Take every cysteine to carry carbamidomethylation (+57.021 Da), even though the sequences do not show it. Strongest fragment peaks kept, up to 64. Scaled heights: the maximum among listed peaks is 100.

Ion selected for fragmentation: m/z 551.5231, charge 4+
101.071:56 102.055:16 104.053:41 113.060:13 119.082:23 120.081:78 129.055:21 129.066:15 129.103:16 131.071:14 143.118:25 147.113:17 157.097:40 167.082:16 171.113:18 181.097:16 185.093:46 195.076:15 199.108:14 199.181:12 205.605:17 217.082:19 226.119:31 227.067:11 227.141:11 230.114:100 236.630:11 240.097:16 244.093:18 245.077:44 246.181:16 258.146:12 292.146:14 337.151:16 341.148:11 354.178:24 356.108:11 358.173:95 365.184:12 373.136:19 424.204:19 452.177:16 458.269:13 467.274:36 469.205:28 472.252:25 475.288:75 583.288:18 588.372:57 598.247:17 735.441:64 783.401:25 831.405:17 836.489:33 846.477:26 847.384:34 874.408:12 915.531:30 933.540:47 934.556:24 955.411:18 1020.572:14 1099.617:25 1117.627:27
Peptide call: TQQPQQDEMPSPTFLTQVK (very high)
Mods: none | Intensity explained: 73% | Source protein: Apolipoprotein C-II (APOC2, P02655) | Observed mass: 2202.063 Da
Fragment ions: {"immonium Q": 101.071, "immonium E": 102.055, "immonium M": 104.053, "immonium F": 120.081, "y1-H2O": 129.103, "y1": 147.113, "internal PS-CO": 157.097, "internal PS-H2O": 167.082, "internal PT-CO": 171.113, "internal PT-H2O": 181.097, "internal PS": 185.093, "internal PT": 199.108, "internal DE-CO": 217.082, "internal QP": 226.119, "internal DE-H2O": 227.067, "b2": 230.114, "internal QD": 244.093, "internal DE": 245.077, "y2": 246.181, "b3-NH3": 341.148, "internal QQP": 354.178, "b3": 358.173, "internal QDE": 373.136, "y8(2+)": 467.274, "internal PQQD": 469.205, "y4": 475.288, "b5": 583.288, "y5": 588.372, "internal PQQDE": 598.247, "y6": 735.441, "y7": 836.489, "y8-H2O": 915.531, "y8": 933.540, "b8": 955.411, "y9": 1020.572, "y10-H2O": 1099.617, "y10": 1117.627}

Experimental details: The sample analysed here came from Homo sapiens. Conditions of this sample: material: high density lipoprotein (HDL) particles; clinical group: chronic heart failure, NYHA class IIIb; fraction: SCX salt step 10 mM; method: 2D SCX/RP LC-MS/MS, Q Exactive. These are HCD spectra.